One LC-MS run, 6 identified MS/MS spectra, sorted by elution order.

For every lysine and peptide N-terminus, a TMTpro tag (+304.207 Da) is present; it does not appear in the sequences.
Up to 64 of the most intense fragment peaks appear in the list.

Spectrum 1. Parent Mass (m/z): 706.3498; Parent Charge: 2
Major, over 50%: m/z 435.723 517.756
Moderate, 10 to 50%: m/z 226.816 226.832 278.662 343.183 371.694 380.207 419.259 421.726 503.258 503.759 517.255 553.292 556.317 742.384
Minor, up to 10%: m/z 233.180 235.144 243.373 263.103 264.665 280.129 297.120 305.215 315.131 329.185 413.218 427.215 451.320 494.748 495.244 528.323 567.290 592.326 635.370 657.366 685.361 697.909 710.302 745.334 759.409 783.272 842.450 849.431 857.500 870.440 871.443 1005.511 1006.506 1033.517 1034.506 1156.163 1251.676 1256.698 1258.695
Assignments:
| m/z | ion |
|---|---|
| 280.129 | y2 |
| 419.259 | b1 |
| 556.317 | b2 |
| 685.361 | b3 |
| 742.384 | b4 |
| 371.694 | b4++ |
| 870.440 | b5 |
| 435.723 | b5++ |
| 517.255 | b6++ |
| 263.103 | y2-NH3 |
| 427.215 | b5-NH3++ |
| 528.323 | a2 |
| 657.366 | a3 |
| 842.450 | a5 |
| 297.120 | int. EGQ-H2O |
| 315.131 | int. EGQ |
| 305.215 | whole tag |
Peptide call: NHEGQYVFN, 99%
Protein's organism: Bdellovibrio bacteriovorus; Neutral mass: 1410.685 Da

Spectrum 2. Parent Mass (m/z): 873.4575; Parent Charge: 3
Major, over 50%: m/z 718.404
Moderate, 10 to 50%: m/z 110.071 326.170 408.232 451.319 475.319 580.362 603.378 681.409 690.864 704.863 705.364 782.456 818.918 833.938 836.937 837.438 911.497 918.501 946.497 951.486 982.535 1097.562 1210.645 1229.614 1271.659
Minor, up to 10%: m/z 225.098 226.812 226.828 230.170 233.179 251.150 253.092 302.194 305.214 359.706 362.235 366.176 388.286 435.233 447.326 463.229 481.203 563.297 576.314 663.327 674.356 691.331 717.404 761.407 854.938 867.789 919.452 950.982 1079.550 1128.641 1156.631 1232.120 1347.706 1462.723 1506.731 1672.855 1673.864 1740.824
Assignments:
| m/z | ion |
|---|---|
| 451.319 | y1 |
| 580.362 | y2 |
| 681.409 | y3 |
| 782.456 | y4 |
| 911.497 | y5 |
| 982.535 | y6 |
| 1097.562 | y7 |
| 1210.645 | y8 |
| 1347.706 | y9 |
| 674.356 | y9++ |
| 1462.723 | y10 |
| 1672.855 | y12 |
| 836.937 | y12++ |
| 950.982 | y14++ |
| 362.235 | b1 |
| 475.319 | b2 |
| 603.378 | b3 |
| 718.404 | b4 |
| 946.497 | b6 |
| 1156.631 | b8 |
| 1271.659 | b9 |
| 704.863 | b10++ |
| 761.407 | b11++ |
| 818.918 | b12++ |
| 1079.550 | y7-H2O |
| 447.326 | a2 |
| 918.501 | a6 |
| 1128.641 | a8 |
| 867.789 | precursor-NH3+++ |
| 225.098 | int. DH-CO |
| 251.150 | int. HI |
| 253.092 | int. DH |
| 326.170 | int. PID |
| 366.176 | int. IDH |
| 463.229 | int. PIDH |
| 481.203 | int. DHID |
| 576.314 | int. PIDHI |
| 110.071 | immonium H |
| 305.214 | whole tag |
| 705.364 | b10++ isotope |
| 837.438 | y12++ isotope |
| 951.486 | y14++ isotope |
| 1673.864 | y12 isotope |
Peptide call: GLQDPMPIDHIDAETTEK, 99%
Protein's organism: Bdellovibrio bacteriovorus; Neutral mass: 2617.351 Da

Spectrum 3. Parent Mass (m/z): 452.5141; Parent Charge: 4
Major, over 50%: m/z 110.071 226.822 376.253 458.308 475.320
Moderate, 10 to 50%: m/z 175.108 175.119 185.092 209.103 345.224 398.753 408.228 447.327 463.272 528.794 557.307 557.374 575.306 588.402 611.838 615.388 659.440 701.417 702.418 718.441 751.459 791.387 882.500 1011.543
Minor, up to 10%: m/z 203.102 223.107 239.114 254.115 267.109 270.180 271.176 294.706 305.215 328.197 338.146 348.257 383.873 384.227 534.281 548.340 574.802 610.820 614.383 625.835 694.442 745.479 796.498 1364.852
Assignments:
| m/z | ion |
|---|---|
| 175.119 | y1 |
| 345.224 | y3 |
| 458.308 | y4 |
| 557.374 | y5 |
| 694.442 | y6 |
| 751.459 | y7 |
| 882.500 | y8 |
| 1011.543 | y9 |
| 574.802 | y10++ |
| 376.253 | b1 |
| 475.320 | b2 |
| 588.402 | b3 |
| 659.440 | b4 |
| 796.498 | b5 |
| 398.753 | b5++ |
| 463.272 | b6++ |
| 528.794 | b7++ |
| 557.307 | b8++ |
| 625.835 | b9++ |
| 271.176 | y2-NH3 |
| 328.197 | y3-NH3 |
| 348.257 | a1 |
| 447.327 | a2 |
| 209.103 | int. AH |
| 239.114 | int. HE-CO |
| 267.109 | int. HE |
| 270.180 | int. VLG |
| 338.146 | int. AHE |
| 110.071 | immonium H |
| 305.215 | whole tag |
Peptide call: AVIAHEMGHVLGLR, 99%
Protein's organism: Bdellovibrio bacteriovorus; Neutral mass: 1806.027 Da

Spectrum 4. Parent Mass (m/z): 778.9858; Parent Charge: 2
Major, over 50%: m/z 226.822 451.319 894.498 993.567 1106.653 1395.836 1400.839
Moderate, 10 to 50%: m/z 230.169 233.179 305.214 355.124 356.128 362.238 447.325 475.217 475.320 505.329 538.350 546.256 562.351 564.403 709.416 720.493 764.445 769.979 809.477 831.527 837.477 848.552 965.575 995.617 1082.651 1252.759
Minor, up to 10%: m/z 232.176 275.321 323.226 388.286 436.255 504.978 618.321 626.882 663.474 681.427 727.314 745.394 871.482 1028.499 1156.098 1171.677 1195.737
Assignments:
| m/z | ion |
|---|---|
| 451.319 | y1 |
| 564.403 | y2 |
| 663.474 | y3 |
| 720.493 | y4 |
| 848.552 | y5 |
| 995.617 | y6 |
| 1082.651 | y7 |
| 1195.737 | y8 |
| 362.238 | b1 |
| 475.320 | b2 |
| 562.351 | b3 |
| 709.416 | b4 |
| 837.477 | b5 |
| 894.498 | b6 |
| 993.567 | b7 |
| 1106.653 | b8 |
| 831.527 | y5-NH3 |
| 447.325 | a2 |
| 681.427 | a4 |
| 965.575 | a7 |
| 769.979 | precursor-H2O++ |
| 305.214 | whole tag |
Peptide call: GISFQGVIK, 99%
Protein's organism: Bdellovibrio bacteriovorus; Neutral mass: 1555.957 Da

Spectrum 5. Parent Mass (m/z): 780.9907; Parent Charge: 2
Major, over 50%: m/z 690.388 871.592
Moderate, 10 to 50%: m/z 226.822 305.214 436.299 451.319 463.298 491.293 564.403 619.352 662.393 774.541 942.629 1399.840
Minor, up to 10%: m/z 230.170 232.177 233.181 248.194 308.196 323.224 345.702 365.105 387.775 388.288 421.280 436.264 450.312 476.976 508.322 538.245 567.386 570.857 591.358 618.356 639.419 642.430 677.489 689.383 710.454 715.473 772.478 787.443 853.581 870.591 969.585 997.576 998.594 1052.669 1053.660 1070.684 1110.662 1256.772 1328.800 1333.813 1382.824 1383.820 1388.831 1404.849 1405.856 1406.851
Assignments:
| m/z | ion |
|---|---|
| 451.319 | y1 |
| 564.403 | y2 |
| 677.489 | y3 |
| 774.541 | y4 |
| 387.775 | y4++ |
| 871.592 | y5 |
| 436.299 | y5++ |
| 942.629 | y6 |
| 1070.684 | y7 |
| 491.293 | b1 |
| 619.352 | b2 |
| 690.388 | b3 |
| 787.443 | b4 |
| 997.576 | b6 |
| 1110.662 | b7 |
| 1053.660 | y7-NH3 |
| 463.298 | a1 |
| 591.358 | a2 |
| 662.393 | a3 |
| 969.585 | a6 |
| 772.478 | precursor-NH3++ |
| 308.196 | int. PPI |
| 421.280 | int. PPIL |
| 305.214 | whole tag |
Peptide call: WQAPPILK, 99%
Protein's organism: Bdellovibrio bacteriovorus; Neutral mass: 1559.967 Da

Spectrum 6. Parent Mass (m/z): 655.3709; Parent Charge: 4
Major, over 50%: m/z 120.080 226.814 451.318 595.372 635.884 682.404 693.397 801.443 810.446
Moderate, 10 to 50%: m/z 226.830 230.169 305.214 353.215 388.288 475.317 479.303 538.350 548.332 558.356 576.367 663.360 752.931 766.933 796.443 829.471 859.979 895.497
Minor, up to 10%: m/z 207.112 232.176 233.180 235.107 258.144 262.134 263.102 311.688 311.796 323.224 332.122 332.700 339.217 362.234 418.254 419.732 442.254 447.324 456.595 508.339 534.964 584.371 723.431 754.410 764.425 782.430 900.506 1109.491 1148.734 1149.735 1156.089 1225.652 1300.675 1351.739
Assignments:
| m/z | ion |
|---|---|
| 451.318 | y1 |
| 538.350 | y2 |
| 595.372 | y3 |
| 682.404 | y4 |
| 829.471 | y5 |
| 900.506 | y6 |
| 362.234 | b1 |
| 475.317 | b2 |
| 576.367 | b3 |
| 723.431 | b4 |
| 635.884 | b6++ |
| 693.397 | b7++ |
| 766.933 | b8++ |
| 810.446 | b9++ |
| 859.979 | b10++ |
| 895.497 | b11++ |
| 332.700 | y4-H2O++ |
| 558.356 | b3-H2O |
| 801.443 | b9-H2O++ |
| 447.324 | a2 |
| 207.112 | int. FS-CO |
| 235.107 | int. FS |
| 258.144 | int. SVA |
| 263.102 | int. FD |
| 548.332 | int. DK |
| 663.360 | int. DKD |
| 782.430 | int. KDFS |
| 120.080 | immonium F |
| 305.214 | whole tag |
Peptide call: GLTFDKDFSVAFSGSK, 99%
Protein's organism: Bdellovibrio bacteriovorus; Neutral mass: 2617.454 Da

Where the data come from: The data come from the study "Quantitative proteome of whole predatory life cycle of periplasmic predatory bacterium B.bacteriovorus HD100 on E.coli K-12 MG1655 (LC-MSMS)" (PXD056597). This one is from Bdellovibrio bacteriovorus HD100. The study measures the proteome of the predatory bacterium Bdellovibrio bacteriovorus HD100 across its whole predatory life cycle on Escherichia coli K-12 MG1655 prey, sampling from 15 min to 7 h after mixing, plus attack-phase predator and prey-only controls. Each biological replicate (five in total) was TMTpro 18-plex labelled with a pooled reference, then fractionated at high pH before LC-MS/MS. Recorded for this sample: strain: HD100 and K-12 MG1655; material: cell pellet; genotype: wild type; medium: Ca/HEPES buffer. Proteolytic enzyme: trypsin. Spectra from Orbitrap Fusion Lumos.